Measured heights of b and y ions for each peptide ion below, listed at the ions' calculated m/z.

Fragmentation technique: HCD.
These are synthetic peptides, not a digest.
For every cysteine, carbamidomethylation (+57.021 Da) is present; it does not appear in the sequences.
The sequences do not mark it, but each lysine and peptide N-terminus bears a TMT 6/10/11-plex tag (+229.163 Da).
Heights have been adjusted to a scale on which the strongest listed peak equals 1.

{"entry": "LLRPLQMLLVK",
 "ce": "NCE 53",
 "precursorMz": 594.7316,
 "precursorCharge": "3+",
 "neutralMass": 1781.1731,
 "msms": [[306.723, 0.09, "b3++"], [343.254, 1.00, "b1"], [376.276, 0.96, "y1"], [411.792, 0.07, "b5++"], [456.338, 0.67, "b2"], [475.344, 0.57, "y2"], [475.821, 0.54, "b6++"], [541.341, 0.25, "b7++"], [588.428, 0.25, "y3"], [597.883, 0.09, "b8++"], [612.439, 0.09, "b3"], [701.512, 0.09, "y4"], [822.576, 0.09, "b5"], [950.635, 0.09, "b6"], [1081.675, 0.07, "b7"]]}

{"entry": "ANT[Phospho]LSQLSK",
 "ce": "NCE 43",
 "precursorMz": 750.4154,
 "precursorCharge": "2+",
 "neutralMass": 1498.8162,
 "msms": [[301.207, 1.00, "b1"], [376.276, 0.69, "y1"], [415.250, 0.70, "b2"], [463.308, 0.75, "y2"], [576.392, 0.37, "y3"], [704.450, 0.14, "y4"], [791.482, 0.29, "y5"], [904.567, 0.17, "y6"]]}

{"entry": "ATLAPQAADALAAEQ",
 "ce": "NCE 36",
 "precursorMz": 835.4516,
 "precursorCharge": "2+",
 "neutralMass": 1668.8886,
 "msms": [[147.076, 0.14, "y1"], [276.119, 0.03, "y2"], [301.207, 0.03, "b1"], [347.156, 0.02, "y3"], [402.255, 0.06, "b2"], [418.193, 0.01, "y4"], [515.339, 0.18, "b3"], [586.376, 1.00, "b4"], [683.429, 0.01, "b5"], [811.488, 0.15, "b6"], [882.525, 0.06, "b7"], [953.562, 0.03, "b8"], [1068.589, 0.08, "b9"], [1139.626, 0.08, "b10"], [1252.710, 0.03, "b11"], [1323.747, 0.02, "b12"]]}

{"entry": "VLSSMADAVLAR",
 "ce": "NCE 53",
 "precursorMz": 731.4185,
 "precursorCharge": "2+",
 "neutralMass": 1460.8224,
 "msms": [[175.119, 1.00, "y1"], [246.156, 0.17, "y2"], [329.239, 0.79, "b1"], [359.240, 0.08, "y3"], [442.323, 0.31, "b2"], [458.309, 0.04, "y4"], [529.346, 0.53, "y5"], [616.387, 0.39, "b4"], [644.373, 0.01, "y6"], [715.410, 0.01, "y7"], [747.427, 0.15, "b5"], [818.464, 0.04, "b6"], [933.482, 0.24, "y9"], [1004.528, 0.02, "b8"]]}

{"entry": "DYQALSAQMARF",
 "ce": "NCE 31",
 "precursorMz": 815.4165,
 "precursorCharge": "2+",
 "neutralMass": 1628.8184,
 "msms": [[345.197, 1.00, "b1"], [508.260, 0.57, "b2"], [636.319, 0.57, "b3"], [707.356, 0.71, "b4"], [723.361, 0.14, "y6"], [732.877, 0.71, "b11++"], [810.393, 0.43, "y7"], [820.440, 0.71, "b5"], [907.472, 0.29, "b6"], [923.477, 0.14, "y8"], [978.509, 0.29, "b7"], [994.514, 0.43, "y9"], [1106.568, 0.43, "b8"], [1122.572, 0.29, "y10"], [1237.608, 0.14, "b9"], [1285.636, 0.57, "y11"]]}